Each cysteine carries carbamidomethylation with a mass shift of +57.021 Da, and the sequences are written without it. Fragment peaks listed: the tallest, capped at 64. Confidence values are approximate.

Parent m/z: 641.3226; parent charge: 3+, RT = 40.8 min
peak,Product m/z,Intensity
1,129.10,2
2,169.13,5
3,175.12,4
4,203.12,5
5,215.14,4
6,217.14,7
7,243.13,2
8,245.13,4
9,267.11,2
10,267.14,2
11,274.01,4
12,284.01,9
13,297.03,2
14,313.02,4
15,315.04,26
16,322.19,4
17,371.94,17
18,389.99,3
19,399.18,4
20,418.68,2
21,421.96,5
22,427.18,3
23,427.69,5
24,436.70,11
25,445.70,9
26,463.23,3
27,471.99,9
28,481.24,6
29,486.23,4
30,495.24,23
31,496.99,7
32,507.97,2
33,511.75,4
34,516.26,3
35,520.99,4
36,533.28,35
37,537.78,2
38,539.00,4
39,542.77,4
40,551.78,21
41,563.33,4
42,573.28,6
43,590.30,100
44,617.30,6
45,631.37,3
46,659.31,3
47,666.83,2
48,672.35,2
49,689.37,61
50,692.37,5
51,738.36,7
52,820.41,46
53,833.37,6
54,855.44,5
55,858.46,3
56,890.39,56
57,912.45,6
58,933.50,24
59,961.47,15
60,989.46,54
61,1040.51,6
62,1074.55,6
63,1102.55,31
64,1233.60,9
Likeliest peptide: RPSGSSSSSGVLMVGPNFR
Match confidence: 0.99
Other candidates: none found
Elemental formula: C80H132N26O27S | Error: -0.8 ppm | Backbone bonds with an ion: 10 of 18 | Organism: Homo sapiens | Residues the ladder does not order: R1-S7, P16-N17
Fragment annotation: y1 at 175.12 | int. LM-28 at 217.14 | int. LM at 245.13 | y4^2+ at 267.14 | y2 at 322.19 | b10-18^2+ at 436.70 | b10^2+ at 445.70 | b11-18^2+ at 486.23 | b11^2+ at 495.24 | y4-17 at 516.26 | y4 at 533.28 | b12-18^2+ at 542.77 | b12^2+ at 551.78 | y5-17 at 573.28 | y5 at 590.30 | b13^2+ at 617.30 | b7 at 659.31 | b14^2+ at 666.83 | y6-17 at 672.35 | y6 at 689.37 | y7 at 820.41 | b9 at 833.37 | b10 at 890.39 | y8 at 933.50 | a11 at 961.47 | b11 at 989.46 | a12 at 1074.55 | b12 at 1102.55 | b13 at 1233.60

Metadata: The sample comes from Homo sapiens. Spectra were acquired by HCD fragmentation.